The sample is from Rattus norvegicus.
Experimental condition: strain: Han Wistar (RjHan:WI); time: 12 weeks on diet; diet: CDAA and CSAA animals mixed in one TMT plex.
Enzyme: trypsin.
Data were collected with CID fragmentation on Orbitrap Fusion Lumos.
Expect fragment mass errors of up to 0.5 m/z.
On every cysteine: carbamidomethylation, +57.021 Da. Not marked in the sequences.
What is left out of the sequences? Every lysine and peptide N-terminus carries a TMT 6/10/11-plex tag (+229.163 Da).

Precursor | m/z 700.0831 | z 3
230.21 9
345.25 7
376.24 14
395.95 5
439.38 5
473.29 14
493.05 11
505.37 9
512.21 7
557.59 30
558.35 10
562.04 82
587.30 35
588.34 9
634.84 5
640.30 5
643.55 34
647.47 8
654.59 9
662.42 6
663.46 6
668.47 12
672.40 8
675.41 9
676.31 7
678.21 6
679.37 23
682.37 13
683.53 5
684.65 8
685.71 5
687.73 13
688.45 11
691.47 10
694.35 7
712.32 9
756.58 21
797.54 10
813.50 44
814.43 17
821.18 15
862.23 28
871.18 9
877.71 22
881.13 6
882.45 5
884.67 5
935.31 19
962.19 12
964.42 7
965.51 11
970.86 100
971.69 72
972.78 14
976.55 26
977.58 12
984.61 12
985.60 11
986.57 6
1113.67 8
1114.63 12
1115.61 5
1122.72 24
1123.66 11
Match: DIELLYPYKEK
ID confidence: confident, 99%
Other possibilities: none
Mods: only the fixed ones | Molecular formula: C91[13C]12H163N16[15N]3O26 | Monoisotopic mass: 2097.2330 Da | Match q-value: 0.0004 | Source protein: Epoxide hydrolase 1 (Ephx1, P07687) | Taxon: Rattus norvegicus | Order taken from the database: P7-K9
Fragment ions: 345.25 b1 | 376.24 y1 | 505.37 y2 | 562.04 y5++ | 587.30 b3 | 588.34 b3 M+1 | 643.55 y6++ | 672.40 a4 | 682.37 b4-H2O | 683.53 b4-H2O M+1 | 756.58 y8++ | 797.54 b9++ | 813.50 b5 | 814.43 b5 M+1 | 821.18 y9++ | 862.23 b10++ | 877.71 y10++ | 976.55 b6 | 977.58 b6 M+1 | 1122.72 y5 | 1123.66 y5 M+1